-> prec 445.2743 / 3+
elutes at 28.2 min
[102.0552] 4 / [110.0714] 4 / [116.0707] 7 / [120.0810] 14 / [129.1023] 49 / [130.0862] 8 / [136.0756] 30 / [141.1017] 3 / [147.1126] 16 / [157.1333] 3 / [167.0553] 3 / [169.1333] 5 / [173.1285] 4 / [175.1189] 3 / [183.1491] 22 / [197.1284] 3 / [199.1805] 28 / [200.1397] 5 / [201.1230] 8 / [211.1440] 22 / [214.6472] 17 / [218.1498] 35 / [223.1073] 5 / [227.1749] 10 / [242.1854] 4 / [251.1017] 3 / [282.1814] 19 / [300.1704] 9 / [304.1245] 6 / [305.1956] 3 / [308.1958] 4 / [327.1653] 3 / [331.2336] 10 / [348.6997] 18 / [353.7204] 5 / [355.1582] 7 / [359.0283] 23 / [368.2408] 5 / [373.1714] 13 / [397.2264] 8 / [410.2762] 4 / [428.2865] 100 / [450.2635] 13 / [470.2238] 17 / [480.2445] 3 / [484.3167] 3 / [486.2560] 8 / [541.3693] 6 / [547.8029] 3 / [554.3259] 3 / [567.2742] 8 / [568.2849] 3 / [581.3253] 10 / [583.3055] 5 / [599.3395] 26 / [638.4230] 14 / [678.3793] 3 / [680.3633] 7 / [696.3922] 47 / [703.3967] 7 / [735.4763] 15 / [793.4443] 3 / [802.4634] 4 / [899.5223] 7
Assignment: LIKEDPPIPLAK
Conf.: 99%
Alternatives: -
Precursor error: -0.5 ppm | Backbone bonds with an ion: 9 of 11 | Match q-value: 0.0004 | Observed mass: 1332.801 Da | Residues the ladder does not order: K3-E4
Annotation: 147.11 is y1, 218.15 is y2, 331.23 is y3, 428.29 is y4, 214.65 is y4++, 541.37 is y5, 638.42 is y6, 735.48 is y7, 368.24 is y7++, 554.33 is y10++, 227.17 is b2, 484.32 is b4, 599.34 is b5, 300.17 is b5++, 696.39 is b6, 348.70 is b6++, 793.44 is b7, 397.23 is b7++, 129.10 is y1-H2O, 130.09 is y1-NH3, 200.14 is y2-H2O, 201.12 is y2-NH3, 410.28 is y4-H2O, 169.13 is b3-H2O++, 581.33 is b5-H2O, 678.38 is b6-H2O, 199.18 is a2, 183.15 is internal-PI-CO, 211.14 is internal-PI, 242.19 is internal-IK, 282.18 is internal-PLA, 308.20 is internal-PPI, 355.16 is internal-KED-H2O, 373.17 is internal-KED, 470.22 is internal-KEDP, 486.26 is internal-IKED, 102.06 is immonium E

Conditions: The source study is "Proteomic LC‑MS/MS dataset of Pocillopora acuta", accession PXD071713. Species sampled: Pocillopora acuta. Experimental condition: material: whole larvae (pool of 10); time: planula larva. Proteolysis was carried out with trypsin. Tandem mass spectra were obtained on Q Exactive HF by means of HCD fragmentation.